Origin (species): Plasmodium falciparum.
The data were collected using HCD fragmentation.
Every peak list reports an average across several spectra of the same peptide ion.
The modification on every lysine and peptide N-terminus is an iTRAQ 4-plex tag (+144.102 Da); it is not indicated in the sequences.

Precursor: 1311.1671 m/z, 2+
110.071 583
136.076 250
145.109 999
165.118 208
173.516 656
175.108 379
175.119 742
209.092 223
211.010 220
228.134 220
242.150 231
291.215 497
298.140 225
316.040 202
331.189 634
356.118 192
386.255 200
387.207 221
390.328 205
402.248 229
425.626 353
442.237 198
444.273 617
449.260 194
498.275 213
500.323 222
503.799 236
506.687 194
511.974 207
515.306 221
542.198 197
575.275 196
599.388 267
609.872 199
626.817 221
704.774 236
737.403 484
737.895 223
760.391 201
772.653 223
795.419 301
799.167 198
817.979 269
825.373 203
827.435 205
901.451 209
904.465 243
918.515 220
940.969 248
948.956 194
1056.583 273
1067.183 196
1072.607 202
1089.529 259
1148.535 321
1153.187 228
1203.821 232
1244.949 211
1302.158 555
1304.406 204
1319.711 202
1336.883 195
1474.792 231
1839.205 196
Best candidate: WLPAEYEDGLSLPFGWTPSRR, 90%
Calculated mass: 2620.3196 Da; Order not shown by the fragments: P3-E5, E7-D8, G9-T17, P18-R20
Assigned peaks: imm. Y at 136.076; cleaved tag at 145.109; y1 at 175.119; int PAE at 298.140; b1 at 331.189; int TPSR at 442.237; b2 at 444.273; y4-NH3 at 498.275; y4 at 515.306; y13^2 at 737.403; y13^2+i at 737.895; b6 at 904.465; y16^2 at 940.969; y19^2 at 1089.529; b8 at 1148.535; precursor-H2O^2 at 1302.158